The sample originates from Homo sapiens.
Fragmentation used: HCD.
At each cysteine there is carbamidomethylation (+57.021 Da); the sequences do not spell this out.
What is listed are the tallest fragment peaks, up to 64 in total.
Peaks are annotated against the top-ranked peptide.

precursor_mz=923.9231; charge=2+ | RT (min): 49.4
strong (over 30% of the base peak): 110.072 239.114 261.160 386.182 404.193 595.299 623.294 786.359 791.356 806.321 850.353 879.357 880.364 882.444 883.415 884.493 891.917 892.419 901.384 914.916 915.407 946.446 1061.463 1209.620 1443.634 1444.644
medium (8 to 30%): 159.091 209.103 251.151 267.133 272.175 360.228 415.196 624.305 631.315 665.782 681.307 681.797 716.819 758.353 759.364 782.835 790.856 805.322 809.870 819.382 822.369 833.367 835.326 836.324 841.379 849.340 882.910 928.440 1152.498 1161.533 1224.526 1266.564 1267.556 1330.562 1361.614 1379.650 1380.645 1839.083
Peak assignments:
267.133	y2 +TF
404.193	y3 +H
631.315	y5 +NI
946.446	y8 +PM(ox)A
1061.463	y9 +D
1224.526	y10 +Y
1361.614	y11 +H
681.307	y11++
716.819	y12++ +A
415.196	b3 +WLD
623.294	b5 +AH
786.359	b6 +Y
901.384	b7 +D
1330.562	b11
665.782	b11++
1443.634	b12 +I
790.856	b13++ +H
841.379	b14++ +T
386.182	y3-H2O
882.444	y8-CH4SO
928.440	y8-H2O
822.369	y14-NH3++
272.175	a2
595.299	a5
891.917	precursor-CH4SO++
914.916	precursor-H2O++
915.407	precursor-NH3++
209.103	int. AH
239.114	int. HT
251.151	int. IH
110.072	Imm-H
159.091	Imm-W
892.419	precursor-CH4SO++ iso1
1444.644	b12 iso1
Candidate: WLDAHYDPM(ox)ANIHTF (prob. 99%)
Mods: oxidation on M9; Molecular formula: C85H115N21O24S; Monoisotopic mass: 1845.8145 Da; Precursor error: +9.3 ppm; Bond coverage: 10 of 14; Species: Homo sapiens; Residues whose order the peaks leave open: W1-D3, P8-A10